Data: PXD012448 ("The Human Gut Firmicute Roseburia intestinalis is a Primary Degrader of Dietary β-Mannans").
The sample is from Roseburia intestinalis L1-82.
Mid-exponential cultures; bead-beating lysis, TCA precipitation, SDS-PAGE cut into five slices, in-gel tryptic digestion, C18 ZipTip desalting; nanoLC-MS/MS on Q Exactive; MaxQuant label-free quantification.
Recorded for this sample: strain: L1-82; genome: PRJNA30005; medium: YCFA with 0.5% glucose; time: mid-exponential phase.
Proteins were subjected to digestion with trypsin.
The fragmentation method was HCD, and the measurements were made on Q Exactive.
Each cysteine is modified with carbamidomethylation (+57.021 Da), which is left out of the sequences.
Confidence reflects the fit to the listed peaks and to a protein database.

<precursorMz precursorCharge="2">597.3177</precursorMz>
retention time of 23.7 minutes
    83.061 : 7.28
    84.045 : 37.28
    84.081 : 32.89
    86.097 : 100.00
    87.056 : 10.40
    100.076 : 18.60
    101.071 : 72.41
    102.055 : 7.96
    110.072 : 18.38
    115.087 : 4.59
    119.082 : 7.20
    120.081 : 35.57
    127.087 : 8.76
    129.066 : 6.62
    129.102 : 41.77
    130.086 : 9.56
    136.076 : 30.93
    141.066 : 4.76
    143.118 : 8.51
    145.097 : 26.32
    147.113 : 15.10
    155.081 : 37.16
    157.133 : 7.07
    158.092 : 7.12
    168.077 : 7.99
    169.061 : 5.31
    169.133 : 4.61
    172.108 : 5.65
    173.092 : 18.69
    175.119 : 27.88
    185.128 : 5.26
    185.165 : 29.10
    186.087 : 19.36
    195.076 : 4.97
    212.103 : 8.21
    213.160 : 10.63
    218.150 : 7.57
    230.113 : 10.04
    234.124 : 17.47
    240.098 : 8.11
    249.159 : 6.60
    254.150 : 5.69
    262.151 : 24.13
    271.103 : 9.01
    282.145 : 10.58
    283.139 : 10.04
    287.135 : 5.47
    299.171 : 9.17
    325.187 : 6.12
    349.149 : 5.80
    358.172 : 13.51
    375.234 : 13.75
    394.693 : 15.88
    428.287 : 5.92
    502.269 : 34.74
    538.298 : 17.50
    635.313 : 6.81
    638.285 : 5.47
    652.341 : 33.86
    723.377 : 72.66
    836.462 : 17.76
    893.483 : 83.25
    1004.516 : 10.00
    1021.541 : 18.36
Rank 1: ATQGLANYISR
Certainty: 99%
Alternatives: none found
Molecular formula: C51H84N16O17
Theoretical neutral mass: 1192.6200 Da
Mass error: +0.7 ppm
Bonds covered: 9 of 10
Source protein: Phosphoglucomutase (pgcA_2, C7G8F2)
Organism: Roseburia intestinalis
Measured neutral mass: 1192.621 Da
Ions assigned: 84.045 is imm Q-NH3, 86.097 is imm L/I, 87.056 is imm N, 101.071 is imm Q, 136.076 is imm Y, 145.097 is a2, 155.081 is b2-H2O, 157.133 is int. LA-CO, 158.092 is y1-NH3, 173.092 is b2, 175.119 is y1, 185.128 is int. LA, 186.087 is int. QG, 212.103 is int. TQ-H2O, 230.113 is int. TQ, 262.151 is y2, 283.139 is b3-H2O, 287.135 is int. TQG, 299.171 is int. QGL, 349.149 is int. ANY, 358.172 is b4, 375.234 is y3, 502.269 is y9-H2O 2+, 538.298 is y4, 635.313 is y5-NH3, 652.341 is y5, 723.377 is y6, 836.462 is y7, 893.483 is y8, 1004.516 is y9-NH3, 1021.541 is y9